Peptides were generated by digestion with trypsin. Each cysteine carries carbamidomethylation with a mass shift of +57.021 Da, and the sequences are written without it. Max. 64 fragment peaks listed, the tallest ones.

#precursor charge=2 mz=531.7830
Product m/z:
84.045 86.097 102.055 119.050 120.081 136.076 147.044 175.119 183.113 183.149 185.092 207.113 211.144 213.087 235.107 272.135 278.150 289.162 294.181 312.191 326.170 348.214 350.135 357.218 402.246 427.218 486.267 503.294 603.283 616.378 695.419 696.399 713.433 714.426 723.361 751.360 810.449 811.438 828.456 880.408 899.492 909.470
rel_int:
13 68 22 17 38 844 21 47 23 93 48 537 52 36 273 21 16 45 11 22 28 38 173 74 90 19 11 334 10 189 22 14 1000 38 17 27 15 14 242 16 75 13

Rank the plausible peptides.
YADPLTINR - very strong, 99%

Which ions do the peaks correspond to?
imm L/I (86.097), imm Y (136.076), y1 (175.119), internal PL-CO (183.149), internal DP-CO (185.092), a2 (207.113), internal PL (211.144), internal DP (213.087), b2 (235.107), y2-NH3 (272.135), y2 (289.162), internal PLT-H2O (294.181), internal PLT (312.191), internal DPL (326.170), y6-H2O^2 (348.214), b3 (350.135), y6^2 (357.218), y3 (402.246), internal DPLT (427.218), y4-NH3 (486.267), y4 (503.294), y5 (616.378), y6-H2O (695.419), y6-NH3 (696.399), y6 (713.433), y7-H2O (810.449), y7-NH3 (811.438), y7 (828.456), y8 (899.492)

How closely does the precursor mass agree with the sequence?
The expected m/z is 531.7826, making the error +0.8 ppm.

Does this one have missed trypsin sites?
The peptide contains none.

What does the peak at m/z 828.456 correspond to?
The annotation at m/z 828.456 is y7, which stands for the last 7 residues (DPLTINR), charge 1+.

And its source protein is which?
GA4 desaturase (SMACR_01528, A0A8S8ZZE0), residues 64 to 72.